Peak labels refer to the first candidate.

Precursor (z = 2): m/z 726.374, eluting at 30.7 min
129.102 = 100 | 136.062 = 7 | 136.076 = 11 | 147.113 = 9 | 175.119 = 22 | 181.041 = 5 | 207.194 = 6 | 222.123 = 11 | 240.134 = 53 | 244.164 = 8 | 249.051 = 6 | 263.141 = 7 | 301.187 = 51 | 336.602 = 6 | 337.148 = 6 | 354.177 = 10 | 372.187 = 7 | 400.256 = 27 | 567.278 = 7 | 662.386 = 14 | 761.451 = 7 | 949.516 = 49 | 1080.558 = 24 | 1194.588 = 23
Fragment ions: 147.113 [y1]; 244.164 [y2]; 301.187 [y3]; 400.256 [y4]; 662.386 [y6]; 761.451 [y7]; 949.516 [y9]; 1080.558 [y10]; 1194.588 [y11]; 372.187 [b3]; 129.102 [y1-H2O]; 240.134 [b2-H2O]; 354.177 [b3-H2O]; 567.278 [b10-H2O^2]; 263.141 [internal VY]; 136.076 [immonium Y]
Possible peptides:
  EKNMGMVYVVGPK: 99%
Mods: none; Molecular formula: C64H106N16O18S2; Theoretical neutral mass: 1450.7312 Da; Explained intensity: 85%; Cleavages seen: 9 of 12; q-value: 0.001; Precursor neutral mass: 1450.733 Da

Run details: Species: Plasmodium falciparum 3D7. The sample: material: infected red blood cells, mid-trophozoite stage; genotype: PTP7-GFP endogenous tag; treatment: GFP-Trap pull-down of PTP7-GFP; time: mid-trophozoite stage; medium: RPMI 1640 with human serum and AlbuMAX II, human red blood cells; extract: co-immunoprecipitation eluate (GFP-Trap). For digestion, trypsin was used. Recorded on Q Exactive HF.